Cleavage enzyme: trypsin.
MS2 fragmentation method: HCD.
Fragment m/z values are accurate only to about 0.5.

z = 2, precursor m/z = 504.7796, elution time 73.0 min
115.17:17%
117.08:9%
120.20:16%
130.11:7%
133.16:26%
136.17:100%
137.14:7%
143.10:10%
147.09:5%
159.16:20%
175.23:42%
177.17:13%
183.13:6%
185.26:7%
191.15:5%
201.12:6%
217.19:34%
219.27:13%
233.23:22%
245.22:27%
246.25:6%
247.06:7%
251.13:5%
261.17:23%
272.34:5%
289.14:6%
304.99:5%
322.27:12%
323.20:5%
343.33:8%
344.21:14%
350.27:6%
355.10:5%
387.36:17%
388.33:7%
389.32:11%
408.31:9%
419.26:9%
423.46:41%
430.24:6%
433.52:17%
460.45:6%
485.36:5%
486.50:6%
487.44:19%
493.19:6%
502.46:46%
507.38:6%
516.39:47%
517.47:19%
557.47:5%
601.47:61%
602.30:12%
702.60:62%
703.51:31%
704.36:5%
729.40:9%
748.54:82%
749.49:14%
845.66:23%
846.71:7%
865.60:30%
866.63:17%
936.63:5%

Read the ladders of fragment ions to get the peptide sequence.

With m/z 504.7796 and charge 2+, the precursor has a neutral mass of 1007.545 Da.

y-ion ladder, read starting at the C-terminus, from H2O plus a proton (19.018):
y1 175.23: +156.21 = R
y3 389.32: +214.09 = perhaps D + V, or L/I + T (order unknown)
y4 502.46: +113.14 = L/I
y5 601.47: +99.01 = V
y6 748.54: +147.07 = F
y7 845.66: +97.12 = P
From: last y ion; to: whole peptide (MH+); difference: 162.89 = Y

b ions read from the N-terminal end; the starting point is a proton (1.007):
b2 261.17: +260.16 = perhaps E + M, or F + L/I, or L/I + M(+15.99), or P + Y (order unknown)
b3 408.31: +147.14 = F
b4 507.38: +99.07 = V

These steps get as far as YPFVL<214.09>R, leaving the gaps open. Mass does not tell L from I, so L stands for either.

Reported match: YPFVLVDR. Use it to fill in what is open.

VD accounts for the 214.09 gap (calc. 214.095).
Whole peptide: calculated 1007.544 Da, measured 1007.545.

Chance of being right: 99%
Interpreted peaks: immonium F = 120.20, y1 = 175.23, a2 = 233.23, b2 = 261.17, y3 = 389.32, b3 = 408.31, y7(2+) = 423.46, y4-17 = 485.36, y4 = 502.46, b4 = 507.38, y5 = 601.47, y5 isotope = 602.30, y6 = 748.54, y6 isotope = 749.49, y7 = 845.66, y7 isotope = 846.71